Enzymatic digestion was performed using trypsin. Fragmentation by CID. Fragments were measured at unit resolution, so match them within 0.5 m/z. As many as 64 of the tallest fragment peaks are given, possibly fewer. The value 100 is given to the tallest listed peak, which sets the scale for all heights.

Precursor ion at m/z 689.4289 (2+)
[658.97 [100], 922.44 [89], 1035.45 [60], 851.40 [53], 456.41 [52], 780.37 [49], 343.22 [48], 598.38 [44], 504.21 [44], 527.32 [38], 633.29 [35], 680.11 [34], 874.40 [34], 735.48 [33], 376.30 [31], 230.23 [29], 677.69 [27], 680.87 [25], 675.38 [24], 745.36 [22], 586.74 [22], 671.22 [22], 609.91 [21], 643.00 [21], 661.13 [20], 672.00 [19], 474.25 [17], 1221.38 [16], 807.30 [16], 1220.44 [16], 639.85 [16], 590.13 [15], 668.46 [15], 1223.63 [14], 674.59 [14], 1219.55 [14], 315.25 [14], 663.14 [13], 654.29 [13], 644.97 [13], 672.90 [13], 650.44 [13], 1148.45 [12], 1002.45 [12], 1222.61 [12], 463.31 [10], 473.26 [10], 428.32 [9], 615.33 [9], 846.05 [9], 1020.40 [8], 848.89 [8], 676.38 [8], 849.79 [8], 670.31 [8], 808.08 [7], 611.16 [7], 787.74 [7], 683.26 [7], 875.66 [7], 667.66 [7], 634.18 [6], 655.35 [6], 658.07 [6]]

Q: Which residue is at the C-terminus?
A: Residue: lysine (K).

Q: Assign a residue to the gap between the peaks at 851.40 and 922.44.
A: Measured gap 71.04 versus residue mass 71.04: a match to alanine (A).

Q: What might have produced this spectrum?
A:
#1 (+229.16)-LIAAFEQK(+229.16) (prob. 99%)

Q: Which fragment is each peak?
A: 922.44 y6, 1035.45 y7, 851.40 y5, 456.41 b2, 780.37 y4, 343.22 b1, 598.38 b4, 504.21 y2, 527.32 b3, 633.29 y3, 680.11 p-18(2+), 874.40 b6, 376.30 y1, 745.36 b5, 315.25 a1, 1002.45 b7, 428.32 a2, 615.33 y3-18, 634.18 y3+i

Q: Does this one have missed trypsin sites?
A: There are none.

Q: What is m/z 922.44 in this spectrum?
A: The ion at m/z 922.44 is y6, corresponding to the last 6 residues (AAFEQK), charge 1+.

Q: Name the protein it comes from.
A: Chromobox protein homolog 6 (Cbx6, Q9DBY5), residues 53 to 60 (other genes whose proteins hold it: 1).

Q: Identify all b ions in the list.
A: b1, b2, b3, b4, b5, b6 and b7.